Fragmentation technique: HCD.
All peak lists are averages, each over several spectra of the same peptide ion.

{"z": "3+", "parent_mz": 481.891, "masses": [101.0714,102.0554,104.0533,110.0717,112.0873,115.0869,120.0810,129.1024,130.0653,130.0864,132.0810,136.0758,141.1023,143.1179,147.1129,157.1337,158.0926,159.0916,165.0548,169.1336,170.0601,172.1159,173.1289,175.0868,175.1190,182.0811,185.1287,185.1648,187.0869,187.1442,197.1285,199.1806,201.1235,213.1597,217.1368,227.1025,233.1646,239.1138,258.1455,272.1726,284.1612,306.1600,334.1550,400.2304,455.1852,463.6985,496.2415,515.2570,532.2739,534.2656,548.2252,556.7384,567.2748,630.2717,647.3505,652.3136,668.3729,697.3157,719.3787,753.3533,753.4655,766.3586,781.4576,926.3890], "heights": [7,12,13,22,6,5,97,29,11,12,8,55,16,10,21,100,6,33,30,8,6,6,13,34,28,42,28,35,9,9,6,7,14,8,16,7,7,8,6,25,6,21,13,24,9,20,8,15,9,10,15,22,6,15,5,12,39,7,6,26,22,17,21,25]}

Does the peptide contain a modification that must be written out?
The answer is yes: carbamidomethylation on C5.

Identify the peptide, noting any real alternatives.
ALFWC(+57.02)NHDQPR
Confidence in the match: 99%
Not ruled out: -

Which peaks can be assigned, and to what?
101.0714 = Imm-Q, 110.0717 = Imm-H, 112.0873 = Imm-R-NH3, 120.0810 = Imm-F, 157.1337 = a2, 158.0926 = y1-NH3, 159.0916 = Imm-W, 175.1190 = y1, 185.1287 = b2, 272.1726 = y2, 306.1600 = internal FW-CO, 334.1550 = internal FW, 400.2304 = y3, 455.1852 = y7-NH3^2, 463.6985 = y7^2, 515.2570 = y4, 548.2252 = y8-NH3^2, 556.7384 = y8^2, 630.2717 = y9^2, 652.3136 = y5, 766.3586 = y6, 926.3890 = y7

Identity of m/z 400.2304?
At m/z 400.2304 the ion is y3, which denotes the last 3 residues (QPR), charge 1+.

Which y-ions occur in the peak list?
y1, y2, y3, y4, y5, y6, y7, y8 and y9.